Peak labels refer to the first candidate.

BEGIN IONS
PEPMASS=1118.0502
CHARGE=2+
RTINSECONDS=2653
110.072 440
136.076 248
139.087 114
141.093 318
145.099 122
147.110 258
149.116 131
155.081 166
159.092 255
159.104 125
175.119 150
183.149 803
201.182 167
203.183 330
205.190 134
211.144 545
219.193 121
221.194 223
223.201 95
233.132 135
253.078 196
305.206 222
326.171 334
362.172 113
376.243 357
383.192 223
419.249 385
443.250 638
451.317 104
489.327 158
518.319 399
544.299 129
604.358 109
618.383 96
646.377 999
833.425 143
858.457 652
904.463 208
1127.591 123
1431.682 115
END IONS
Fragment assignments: 646.377 [b3+] | 858.457 [b5+] | 443.250 [y4+] | 518.319 [b2+] | 419.249 [b1+] | 326.171 [int(PID)] | 136.076 [immonium Y] | 544.299 [y5+] | 1127.591 [b8+] | 1431.682 [b11+] | 362.172 [int(PYT)] | 618.383 [a3+]
Matches:
* (itraq8)-NVQPDPTASC(cam)GPYTPIDV: fairly confident, 90%
PTMs: an iTRAQ 8-plex tag on the N-terminus and carbamidomethylation on C10; Elemental formula: C90[13C]7H151N24[15N]O33S; Calculated monoisotopic mass: 2234.0832 Da; Mass error: +1.2 ppm; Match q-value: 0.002; Protein match: N(4)-(beta-N-acetylglucosaminyl)-L-asparaginase (C7M84_012199, A0A423UA10); Cleavage: one end was not made by the enzyme; Order not shown by the fragments: P4-D5, P6-A8, S9-G11, P12-Y13, P15-V18

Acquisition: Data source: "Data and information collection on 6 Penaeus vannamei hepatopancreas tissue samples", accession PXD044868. Sample origin: Penaeus vannamei. Proteins were digested with trypsin. Instrument for these spectra: Q Exactive HF.